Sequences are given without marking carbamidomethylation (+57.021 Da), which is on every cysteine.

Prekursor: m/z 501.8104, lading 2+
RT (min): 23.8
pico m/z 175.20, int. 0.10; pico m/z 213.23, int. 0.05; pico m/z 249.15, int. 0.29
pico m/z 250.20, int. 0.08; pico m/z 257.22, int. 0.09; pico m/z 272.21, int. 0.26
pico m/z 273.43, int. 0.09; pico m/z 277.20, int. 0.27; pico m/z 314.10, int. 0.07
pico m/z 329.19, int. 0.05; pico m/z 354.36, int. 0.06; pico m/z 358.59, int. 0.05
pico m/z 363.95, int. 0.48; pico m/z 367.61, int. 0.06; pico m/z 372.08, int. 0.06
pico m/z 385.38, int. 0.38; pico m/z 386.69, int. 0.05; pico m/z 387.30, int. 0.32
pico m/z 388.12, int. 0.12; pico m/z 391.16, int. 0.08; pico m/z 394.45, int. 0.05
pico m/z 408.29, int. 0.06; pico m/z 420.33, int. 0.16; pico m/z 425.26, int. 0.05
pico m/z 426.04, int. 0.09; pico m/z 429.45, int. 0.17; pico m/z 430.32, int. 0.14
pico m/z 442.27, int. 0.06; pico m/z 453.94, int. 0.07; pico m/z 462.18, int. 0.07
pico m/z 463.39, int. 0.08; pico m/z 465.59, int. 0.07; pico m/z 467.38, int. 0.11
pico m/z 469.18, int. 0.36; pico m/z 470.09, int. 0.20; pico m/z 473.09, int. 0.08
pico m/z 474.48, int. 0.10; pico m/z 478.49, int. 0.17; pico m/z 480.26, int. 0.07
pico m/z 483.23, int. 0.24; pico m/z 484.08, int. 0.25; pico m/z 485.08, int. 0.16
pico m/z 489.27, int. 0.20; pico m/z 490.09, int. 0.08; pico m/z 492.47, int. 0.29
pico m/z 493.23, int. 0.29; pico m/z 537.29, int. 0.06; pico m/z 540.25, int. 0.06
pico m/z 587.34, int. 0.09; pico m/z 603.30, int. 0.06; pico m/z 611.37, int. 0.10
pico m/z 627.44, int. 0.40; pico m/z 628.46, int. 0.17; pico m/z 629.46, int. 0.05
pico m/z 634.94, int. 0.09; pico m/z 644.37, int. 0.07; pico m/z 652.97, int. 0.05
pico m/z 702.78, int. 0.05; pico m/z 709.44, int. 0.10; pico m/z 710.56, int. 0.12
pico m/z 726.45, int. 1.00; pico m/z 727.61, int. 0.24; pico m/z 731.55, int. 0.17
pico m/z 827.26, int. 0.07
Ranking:
  YIVNKLPR (0.99)
PTMs: none; Mass error: +4.0 ppm; Share of listed intensity explained: 43%; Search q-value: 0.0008; Protein's organism: Trypanosoma brucei; Neutral mass: 1001.606 Da; Order not shown by the fragments: none
Interpreted peaks: y1+ 175.20, a2+ 249.15, y4++ 257.22, y2+ 272.21, b2+ 277.20, y6++ 363.95, y3+ 385.38, y7++ 420.33, y5+ 627.44, y5+ isotope 628.46, y6-NH3+ 709.44, y6+ 726.45, y6+ isotope 727.61, b6+ 731.55

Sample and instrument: The material is from Trypanosoma brucei. The study examines whether the Trypanosoma brucei zinc-finger protein UMSBP2 acts as a chromatin remodeler. Proteins binding UMSBP2 were captured from cell lysate on an affinity column carrying UMSBP2, eluted with high salt, separated by SDS-PAGE, and gel bands were identified by LC-MS/MS. Sample details: material: cell lysate; treatment: affinity pull-down with TbUMSBP2 bait; extract: high-salt eluate, SDS-PAGE gel band, tryptic digest. The digest was prepared with trypsin. Acquisition: CID on LTQ Orbitrap. Fragments were measured at unit resolution, so match them within 0.5 m/z.